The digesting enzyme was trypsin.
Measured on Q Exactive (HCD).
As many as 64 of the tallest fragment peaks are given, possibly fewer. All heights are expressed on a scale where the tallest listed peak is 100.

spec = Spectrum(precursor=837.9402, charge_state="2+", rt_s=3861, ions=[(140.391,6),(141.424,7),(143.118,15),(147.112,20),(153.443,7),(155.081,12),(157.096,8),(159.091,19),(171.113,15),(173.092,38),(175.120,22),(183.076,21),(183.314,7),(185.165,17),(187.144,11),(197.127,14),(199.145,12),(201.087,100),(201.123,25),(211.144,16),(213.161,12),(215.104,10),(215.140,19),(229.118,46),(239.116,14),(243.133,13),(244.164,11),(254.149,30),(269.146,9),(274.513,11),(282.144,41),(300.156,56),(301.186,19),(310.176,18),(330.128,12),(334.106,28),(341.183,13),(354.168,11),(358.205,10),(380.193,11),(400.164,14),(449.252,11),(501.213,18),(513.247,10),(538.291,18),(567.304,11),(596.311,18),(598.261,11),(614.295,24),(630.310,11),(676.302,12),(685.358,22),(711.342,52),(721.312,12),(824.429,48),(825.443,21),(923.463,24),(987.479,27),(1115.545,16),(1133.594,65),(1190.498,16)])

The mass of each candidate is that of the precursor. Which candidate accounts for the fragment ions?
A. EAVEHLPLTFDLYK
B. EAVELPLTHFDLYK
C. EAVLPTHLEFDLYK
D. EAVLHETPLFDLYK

The answer is EAVELPLTHFDLYK, option B.

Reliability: almost certain
Peak annotations: 147.112 -> y1, 173.092 -> a2, 183.076 -> b2-H2O, 201.087 -> b2, 282.144 -> b3-H2O, 300.156 -> b3, 310.176 -> y2, 400.164 -> int HFD, 449.252 -> int PLTH, 501.213 -> int THFD, 513.247 -> int HFDL, 538.291 -> y4, 567.304 -> y9++, 685.358 -> y5, 711.342 -> int PLTHFD, 923.463 -> y7, 1133.594 -> y9